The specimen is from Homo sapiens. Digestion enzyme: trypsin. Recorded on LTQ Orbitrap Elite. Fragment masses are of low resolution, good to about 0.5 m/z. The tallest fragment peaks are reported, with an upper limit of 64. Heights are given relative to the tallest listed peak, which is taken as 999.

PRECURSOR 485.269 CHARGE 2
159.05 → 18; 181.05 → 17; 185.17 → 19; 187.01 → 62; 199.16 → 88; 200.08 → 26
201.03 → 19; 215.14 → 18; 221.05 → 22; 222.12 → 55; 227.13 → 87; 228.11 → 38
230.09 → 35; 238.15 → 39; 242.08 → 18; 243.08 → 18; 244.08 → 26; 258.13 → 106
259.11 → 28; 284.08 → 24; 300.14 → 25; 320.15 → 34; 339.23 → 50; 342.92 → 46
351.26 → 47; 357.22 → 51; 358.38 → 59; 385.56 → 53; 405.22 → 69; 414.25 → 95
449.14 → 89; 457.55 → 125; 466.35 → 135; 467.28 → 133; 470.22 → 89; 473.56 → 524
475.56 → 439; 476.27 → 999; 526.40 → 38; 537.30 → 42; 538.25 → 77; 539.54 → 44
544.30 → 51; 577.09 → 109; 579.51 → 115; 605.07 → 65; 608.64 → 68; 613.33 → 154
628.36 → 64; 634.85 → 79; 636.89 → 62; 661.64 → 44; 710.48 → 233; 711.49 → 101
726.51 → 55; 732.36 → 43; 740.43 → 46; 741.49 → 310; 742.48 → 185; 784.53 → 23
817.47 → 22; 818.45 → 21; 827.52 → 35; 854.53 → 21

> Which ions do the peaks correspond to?
181.05 = y1 +R(+6), 238.15 = y2 +G, 351.26 = y3 +L, 613.33 = y5 +MM, 726.51 = y6 +L, 827.52 = y7 +T, 414.25 = y7++, 244.08 = b3 +AAT, 357.22 = b4 +L, 732.36 = b7 +MML, 221.05 = y2-NH3, 227.13 = b3-NH3, 339.23 = b4-H2O, 470.22 = b5-H2O, 476.27 = precursor-H2O++

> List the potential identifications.
1. AATLMMLGR(+6) - 0.99